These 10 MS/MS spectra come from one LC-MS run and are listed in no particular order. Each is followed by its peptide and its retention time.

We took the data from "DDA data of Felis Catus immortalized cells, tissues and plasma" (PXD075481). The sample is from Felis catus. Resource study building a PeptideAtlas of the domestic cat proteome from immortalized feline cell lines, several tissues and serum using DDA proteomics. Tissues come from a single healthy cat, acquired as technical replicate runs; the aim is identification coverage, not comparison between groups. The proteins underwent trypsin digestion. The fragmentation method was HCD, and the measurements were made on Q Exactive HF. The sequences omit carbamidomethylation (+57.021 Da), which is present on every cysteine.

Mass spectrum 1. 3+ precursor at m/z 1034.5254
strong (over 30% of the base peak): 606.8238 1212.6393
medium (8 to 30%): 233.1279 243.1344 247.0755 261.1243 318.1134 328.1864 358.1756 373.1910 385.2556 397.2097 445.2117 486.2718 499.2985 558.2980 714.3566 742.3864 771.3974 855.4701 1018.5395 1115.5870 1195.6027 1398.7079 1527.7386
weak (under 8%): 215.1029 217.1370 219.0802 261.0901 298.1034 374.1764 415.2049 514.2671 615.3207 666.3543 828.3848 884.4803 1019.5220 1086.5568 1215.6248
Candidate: VDIWSLGIMAIEM[+15.9949]VEGEPPYLNENPLR (90%) or VDIWSLGIM[+15.9949]AIEMVEGEPPYLNENPLR (10%)
Same sequence; the site is what is uncertain.
Assigned peaks (best match):
1212.6393,y10
606.8238,y10(2+)
1115.5870,y9
499.2985,y4
855.4701,y7
1398.7079,y12
558.2980,y9(2+)
742.3864,y6
385.2556,y3
1527.7386,y13
233.1279,PY-CO internal
243.1344,IE internal
1018.5395,y8
1195.6027,y10-NH3
328.1864,b3
373.1910,GIMA internal
486.2718,a4
261.1243,PY internal
771.3974,b7
358.1756,PPY internal
445.2117,MAIE internal
884.4803,b8
215.1029,b2
1086.5568,b10
514.2671,b4
Recorded at 234.6 min

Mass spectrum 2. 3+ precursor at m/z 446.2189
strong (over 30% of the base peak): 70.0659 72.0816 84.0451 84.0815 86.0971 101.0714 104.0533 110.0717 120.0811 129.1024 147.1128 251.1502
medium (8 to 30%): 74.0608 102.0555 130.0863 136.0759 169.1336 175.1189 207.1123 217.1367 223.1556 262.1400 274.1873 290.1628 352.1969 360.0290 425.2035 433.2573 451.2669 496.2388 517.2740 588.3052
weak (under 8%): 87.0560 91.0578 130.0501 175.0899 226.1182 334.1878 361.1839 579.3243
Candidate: HLTVQMMAYDK (99%)
Assigned peaks:
86.0971,Imm-L/I
72.0816,Imm-V
104.0533,Imm-M
84.0451,Imm-Q-NH3
110.0717,Imm-H
251.1502,b2
84.0815,Imm-K-NH3
129.1024,y1-H2O
101.0714,Imm-Q
147.1128,y1
136.0759,Imm-Y
262.1400,y2
130.0863,y1-NH3
223.1556,a2
496.2388,y4
352.1969,b3
74.0608,y1(2+)
451.2669,b4
425.2035,y3
290.1628,b5(2+)
433.2573,b4-H2O
334.1878,b3-H2O
579.3243,b5
Recorded at 47.6 min

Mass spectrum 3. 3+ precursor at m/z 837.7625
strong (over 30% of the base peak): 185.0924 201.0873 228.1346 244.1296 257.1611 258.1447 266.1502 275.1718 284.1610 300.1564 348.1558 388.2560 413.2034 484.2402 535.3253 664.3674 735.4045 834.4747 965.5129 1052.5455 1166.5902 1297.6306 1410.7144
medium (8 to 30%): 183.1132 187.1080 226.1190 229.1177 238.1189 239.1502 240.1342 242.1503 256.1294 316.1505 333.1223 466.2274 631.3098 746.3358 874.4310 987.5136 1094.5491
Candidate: GVAPSVEAFDKLMNSMVAEFLQK (99%)
Assigned peaks:
735.4045,y6
185.0924,PS internal
258.1447,y2-NH3
535.3253,y4
275.1718,y2
266.1502,PSV-H2O internal
834.4747,y7
388.2560,y3
413.2034,PSVE internal
1166.5902,y10
257.1611,y2-H2O
1297.6306,y11
228.1346,b3
484.2402,PSVEA internal
284.1610,PSV internal
348.1558,EAF internal
1052.5455,y9
664.3674,y5
965.5129,y8
244.1296,DK internal
1410.7144,y12
201.0873,EA internal
300.1564,VEA internal
242.1503,LQ internal
256.1294,APS internal
238.1189,APS-H2O internal
187.1080,SV internal
229.1177,VE internal
333.1223,MNS internal
631.3098,PSVEAF internal
316.1505,SVE internal
Recorded at 192.4 min

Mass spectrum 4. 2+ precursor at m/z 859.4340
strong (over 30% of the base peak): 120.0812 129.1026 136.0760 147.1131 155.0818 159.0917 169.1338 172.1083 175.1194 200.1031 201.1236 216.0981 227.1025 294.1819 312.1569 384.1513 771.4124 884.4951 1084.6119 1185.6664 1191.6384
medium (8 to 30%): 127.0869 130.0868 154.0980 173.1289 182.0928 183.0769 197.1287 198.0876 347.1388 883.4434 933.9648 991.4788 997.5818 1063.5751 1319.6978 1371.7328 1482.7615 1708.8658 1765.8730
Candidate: QSMWTSIISSHLATR (99%)
Assigned peaks:
159.0917,Imm-W
884.4951,y8
1185.6664,y11
1084.6119,y10
771.4124,y7
175.1194,y1
216.0981,b2
347.1388,b3
198.0876,b2-H2O
1371.7328,y12
997.5818,y9
Probably co-isolated: QASGGPVDTGPEYQQELERELFK, charge 3, m/z 860.08; its peaks: y1 147.1131, b2 200.1031, y2 294.1819, y8 1063.5751, y9 1191.6384, y10 1319.6978, y11 1482.7615, y13 1708.8658, y14 1765.8730
Recorded at 93.6 min

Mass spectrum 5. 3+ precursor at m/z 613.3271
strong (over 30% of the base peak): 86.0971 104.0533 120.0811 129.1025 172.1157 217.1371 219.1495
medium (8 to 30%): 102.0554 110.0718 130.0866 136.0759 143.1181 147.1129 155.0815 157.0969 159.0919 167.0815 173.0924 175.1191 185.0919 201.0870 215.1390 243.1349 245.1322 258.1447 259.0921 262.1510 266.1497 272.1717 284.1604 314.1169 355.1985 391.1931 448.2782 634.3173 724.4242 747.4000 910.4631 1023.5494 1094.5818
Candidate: MLESPSVAIYIKDESR (99%)
Assigned peaks:
86.0971,Imm-L/I
217.1371,a2
104.0533,Imm-M
136.0759,Imm-Y
910.4631,y7
1094.5818,y9
185.0919,SP internal
175.1191,y1
245.1322,b2
284.1604,PSV internal
102.0554,Imm-E
258.1447,SVA internal
747.4000,y6
355.1985,PSVA internal
391.1931,y3
215.1390,LE-CO internal
262.1510,y2
1023.5494,y8
167.0815,SP-H2O internal
634.3173,y5
243.1349,LE internal
157.0969,SP-CO internal
266.1497,PSV-H2O internal
Recorded at 72.7 min

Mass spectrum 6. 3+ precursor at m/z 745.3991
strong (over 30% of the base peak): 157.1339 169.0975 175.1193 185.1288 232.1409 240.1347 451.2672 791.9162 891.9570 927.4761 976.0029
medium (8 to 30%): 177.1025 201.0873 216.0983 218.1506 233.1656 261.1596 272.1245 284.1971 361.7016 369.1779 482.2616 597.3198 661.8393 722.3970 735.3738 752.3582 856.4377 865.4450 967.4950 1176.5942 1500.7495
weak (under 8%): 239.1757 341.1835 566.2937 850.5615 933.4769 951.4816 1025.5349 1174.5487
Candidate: ALVPAAELFESGVIDRDLYR (99%)
Assigned peaks:
976.0029,y17(2+)
185.1288,b2
157.1339,a2
891.9570,y15(2+)
169.0975,PA internal
927.4761,y16(2+)
451.2672,y3
175.1193,y1
240.1347,PAA internal
791.9162,y13(2+)
369.1779,PAAE internal
735.3738,y12(2+)
856.4377,y14(2+)
597.3198,y10(2+)
722.3970,y5
201.0873,AE internal
482.2616,PAAEL internal
1176.5942,y10-NH3
661.8393,y11(2+)
233.1656,LF-CO internal
361.7016,y5(2+)
967.4950,y17-NH3(2+)
284.1971,b3
261.1596,LF internal
272.1245,AAE internal
566.2937,y4
933.4769,y7-NH3
1025.5349,y18(2+)
Recorded at 117.6 min

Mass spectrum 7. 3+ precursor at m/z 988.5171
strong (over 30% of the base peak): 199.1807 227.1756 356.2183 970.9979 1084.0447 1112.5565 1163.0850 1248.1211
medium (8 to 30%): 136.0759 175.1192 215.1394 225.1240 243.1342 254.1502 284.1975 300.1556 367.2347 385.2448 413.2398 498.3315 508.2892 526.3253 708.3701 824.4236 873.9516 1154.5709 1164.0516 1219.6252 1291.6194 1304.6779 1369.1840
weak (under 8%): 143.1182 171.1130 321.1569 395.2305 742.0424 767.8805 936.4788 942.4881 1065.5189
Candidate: LLELGITGPEGHVLSRPEEVEAEAVYR (99%)
Assigned peaks:
1163.0850,y21(2+)
1112.5565,y20(2+)
227.1756,b2
199.1807,a2
1248.1211,y23(2+)
356.2183,b3
1084.0447,y19(2+)
970.9979,y17(2+)
175.1192,y1
508.2892,y4
243.1342,LE internal
1304.6779,y24(2+)
1291.6194,y11
1219.6252,y22(2+)
413.2398,LELG internal
1369.1840,y25(2+)
300.1556,ELG internal
215.1394,IT internal
284.1975,LGI internal
708.3701,y6
824.4236,y14(2+)
873.9516,y15(2+)
385.2448,LGIT internal
526.3253,b5
136.0759,Imm-Y
225.1240,LE-H2O internal
1154.5709,y21-NH3(2+)
498.3315,a5
942.4881,y16(2+)
143.1182,LG-CO internal
936.4788,y8
321.1569,y2-NH3
1065.5189,y9
171.1130,LG internal
767.8805,y13(2+)
Recorded at 90.9 min

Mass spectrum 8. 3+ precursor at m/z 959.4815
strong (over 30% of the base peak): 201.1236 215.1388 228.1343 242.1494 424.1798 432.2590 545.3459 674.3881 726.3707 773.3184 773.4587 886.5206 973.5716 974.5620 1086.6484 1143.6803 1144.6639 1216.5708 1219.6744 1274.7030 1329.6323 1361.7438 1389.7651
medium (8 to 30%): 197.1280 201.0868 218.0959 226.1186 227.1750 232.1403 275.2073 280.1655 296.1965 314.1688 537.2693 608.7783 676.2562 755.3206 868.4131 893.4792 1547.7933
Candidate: LQGTHYSVQSDIWSMGLSLVELSIGR (99%)
Assigned peaks:
973.5716,y9
1143.6803,y11
1216.5708,b11
773.4587,y7
674.3881,y6
1361.7438,y13
1329.6323,b12
201.1236,LS internal
432.2590,y4
545.3459,y5
242.1494,b2
1086.6484,y10
228.1343,VQ internal
886.5206,y8
1274.7030,y12
537.2693,b5
608.7783,b11(2+)
232.1403,y2
Recorded at 186.7 min

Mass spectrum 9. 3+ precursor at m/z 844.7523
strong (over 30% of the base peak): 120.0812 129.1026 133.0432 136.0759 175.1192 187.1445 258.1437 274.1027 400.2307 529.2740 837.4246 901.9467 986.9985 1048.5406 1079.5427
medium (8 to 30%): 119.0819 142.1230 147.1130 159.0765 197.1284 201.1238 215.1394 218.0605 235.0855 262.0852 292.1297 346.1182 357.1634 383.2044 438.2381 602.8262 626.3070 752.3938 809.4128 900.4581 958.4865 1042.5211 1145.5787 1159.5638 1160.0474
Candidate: ITCGQGLEGPWERPPPLDEPQR (99%)
Assigned peaks:
529.2740,y4
837.4246,y14(2+)
986.9985,y17(2+)
400.2307,y3
1079.5427,y19(2+)
175.1192,y1
133.0432,Imm-C(cam)
1048.5406,y9
901.9467,y15(2+)
187.1445,a2
1159.5638,y20(2+)
215.1394,b2
602.8262,y10(2+)
346.1182,CGQ internal
262.0852,TC internal
958.4865,y16(2+)
218.0605,CG internal
1042.5211,y18-NH3(2+)
383.2044,y3-NH3
357.1634,b3-H2O
197.1284,b2-H2O
Recorded at 73.8 min

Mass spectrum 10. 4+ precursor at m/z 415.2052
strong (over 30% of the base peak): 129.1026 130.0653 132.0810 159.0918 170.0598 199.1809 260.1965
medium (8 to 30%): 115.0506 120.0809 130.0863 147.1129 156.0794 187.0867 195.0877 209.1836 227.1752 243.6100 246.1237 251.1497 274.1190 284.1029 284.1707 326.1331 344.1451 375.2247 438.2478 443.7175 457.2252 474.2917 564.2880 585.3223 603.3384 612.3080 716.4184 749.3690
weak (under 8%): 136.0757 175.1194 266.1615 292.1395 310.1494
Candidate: WSWAGALHHSSPGHK (99%)
Assigned peaks:
159.0918,Imm-W
129.1026,y1-H2O
147.1129,y1
438.2478,y4
246.1237,a2
130.0863,y1-NH3
749.3690,y7
443.7175,y8(2+)
274.1190,b2
564.2880,y11(2+)
612.3080,y6
284.1707,y2
292.1395,PGH internal
266.1615,y2-H2O
Recorded at 47.3 min